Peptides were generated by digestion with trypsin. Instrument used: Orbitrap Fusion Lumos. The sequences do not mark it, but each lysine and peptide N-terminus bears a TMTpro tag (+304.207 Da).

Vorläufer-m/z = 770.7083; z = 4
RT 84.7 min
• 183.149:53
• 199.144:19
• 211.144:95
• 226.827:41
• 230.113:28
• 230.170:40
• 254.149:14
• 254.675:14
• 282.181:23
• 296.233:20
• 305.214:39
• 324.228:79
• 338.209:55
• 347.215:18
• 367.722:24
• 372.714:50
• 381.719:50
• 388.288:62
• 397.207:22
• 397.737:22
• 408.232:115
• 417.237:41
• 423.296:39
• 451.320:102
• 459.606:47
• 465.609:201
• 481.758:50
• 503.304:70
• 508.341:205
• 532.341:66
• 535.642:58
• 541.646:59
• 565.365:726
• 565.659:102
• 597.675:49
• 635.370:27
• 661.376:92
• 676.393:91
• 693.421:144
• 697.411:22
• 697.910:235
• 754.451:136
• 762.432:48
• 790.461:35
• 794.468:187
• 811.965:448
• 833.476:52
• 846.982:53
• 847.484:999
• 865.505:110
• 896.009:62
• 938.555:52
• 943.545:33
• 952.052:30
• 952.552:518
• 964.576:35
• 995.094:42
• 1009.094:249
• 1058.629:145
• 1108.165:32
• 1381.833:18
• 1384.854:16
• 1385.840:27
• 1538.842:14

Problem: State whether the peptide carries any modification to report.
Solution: No modifications to list.

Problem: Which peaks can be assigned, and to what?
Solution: 847.484 (b11²⁺), 565.365 (y3), 952.552 (b13²⁺), 811.965 (b10²⁺), 1009.094 (b14²⁺), 697.910 (b8²⁺), 508.341 (y2), 794.468 (y5), 1058.629 (b15²⁺), 693.421 (y4), 754.451 (b9²⁺), 865.505 (y6), 451.320 (y1), 211.144 (internal PL), 676.393 (y4-NH3), 324.228 (internal PLI), 532.341 (b3), 896.009 (b12²⁺), 183.149 (internal PL-CO), 833.476 (b6), 762.432 (b5), 305.214 (intact tag), 423.296 (internal PLIV), 790.461 (internal EKLD), 964.576 (y7), 943.545 (b13-H2O²⁺), 1108.165 (b16²⁺), 230.113 (internal TQ), 282.181 (internal APL), 397.737 (y5²⁺), 397.207 (internal LDAP), 199.144 (internal VV), 347.215 (y4²⁺), 254.675 (y2²⁺)

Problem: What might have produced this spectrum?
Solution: {"GAVETAEKLDAPLIVVATQGGK": "99%"}